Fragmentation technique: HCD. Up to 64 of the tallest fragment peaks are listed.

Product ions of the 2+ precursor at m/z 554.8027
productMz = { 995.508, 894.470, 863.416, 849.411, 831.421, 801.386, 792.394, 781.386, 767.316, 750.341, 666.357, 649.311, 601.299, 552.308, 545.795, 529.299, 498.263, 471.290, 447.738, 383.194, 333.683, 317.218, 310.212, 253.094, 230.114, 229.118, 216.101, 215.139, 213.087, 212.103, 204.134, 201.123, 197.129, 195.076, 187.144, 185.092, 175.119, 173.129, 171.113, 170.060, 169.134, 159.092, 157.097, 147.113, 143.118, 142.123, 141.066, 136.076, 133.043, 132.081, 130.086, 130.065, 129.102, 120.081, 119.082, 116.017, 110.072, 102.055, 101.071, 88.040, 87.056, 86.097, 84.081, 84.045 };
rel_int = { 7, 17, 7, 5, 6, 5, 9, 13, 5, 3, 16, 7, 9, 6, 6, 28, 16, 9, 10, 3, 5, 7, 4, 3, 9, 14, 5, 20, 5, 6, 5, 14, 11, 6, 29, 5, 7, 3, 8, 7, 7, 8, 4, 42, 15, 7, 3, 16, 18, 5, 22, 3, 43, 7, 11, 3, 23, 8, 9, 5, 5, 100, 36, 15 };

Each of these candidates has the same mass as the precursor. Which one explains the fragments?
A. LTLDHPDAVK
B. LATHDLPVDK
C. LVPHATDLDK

A.

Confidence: almost certain
Marked peaks:
84.081: imm K-17
86.097: imm L/I
88.040: imm D
110.072: imm H
129.102: y1-18
130.086: y1-17
143.118: internal AV-28
147.113: y1
171.113: internal AV
185.092: internal PD-28
187.144: a2
197.129: b2-18
201.123: internal LD-28
213.087: internal PD
215.139: b2
229.118: internal LD
253.094: internal DH
310.212: b3-18
317.218: y3
333.683: y6^2+
383.194: internal PDAV
447.738: y8^2+
498.263: y9^2+
529.299: y5
545.795: precursor-18^2+
666.357: y6
781.386: y7
792.394: b7
894.470: y8
995.508: y9